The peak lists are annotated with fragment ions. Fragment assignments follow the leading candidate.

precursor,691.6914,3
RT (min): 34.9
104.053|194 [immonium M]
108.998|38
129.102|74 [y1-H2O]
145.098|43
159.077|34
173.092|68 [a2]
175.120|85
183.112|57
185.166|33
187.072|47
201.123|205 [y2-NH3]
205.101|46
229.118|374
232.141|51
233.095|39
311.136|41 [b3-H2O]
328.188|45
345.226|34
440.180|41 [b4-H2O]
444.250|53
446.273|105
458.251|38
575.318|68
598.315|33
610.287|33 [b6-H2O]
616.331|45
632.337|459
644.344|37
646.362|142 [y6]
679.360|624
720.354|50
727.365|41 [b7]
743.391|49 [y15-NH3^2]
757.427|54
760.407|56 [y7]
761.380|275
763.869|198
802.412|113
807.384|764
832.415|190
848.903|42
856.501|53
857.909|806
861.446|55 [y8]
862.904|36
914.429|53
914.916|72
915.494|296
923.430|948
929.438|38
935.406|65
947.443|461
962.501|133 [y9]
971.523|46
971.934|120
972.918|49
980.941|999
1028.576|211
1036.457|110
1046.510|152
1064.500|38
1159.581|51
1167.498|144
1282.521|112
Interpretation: EAQELGVLDGVTTNPSLMAK
Estimated probability: 0.90
Next best: none
Calculated monoisotopic mass: 2072.0460 Da
Error: +3.1 ppm
Matched intensity: 11%
Bonds covered: 5 of 19
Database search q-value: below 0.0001
Source protein: Probable transaldolase (tal, F0R9Y7)
Position in protein: 15-34
Organism: Cellulophaga lytica

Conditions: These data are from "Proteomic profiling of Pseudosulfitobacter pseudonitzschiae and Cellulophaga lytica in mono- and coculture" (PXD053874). Organisms in this study: Cellulophaga lytica and Pseudosulfitobacter pseudonitzschiae. Sample conditions: material: cells from agar colonies; medium: RMAR agar (1.2% agar). For digestion, trypsin was used. Precursors were fragmented using HCD; instrument: Orbitrap Exploris 480.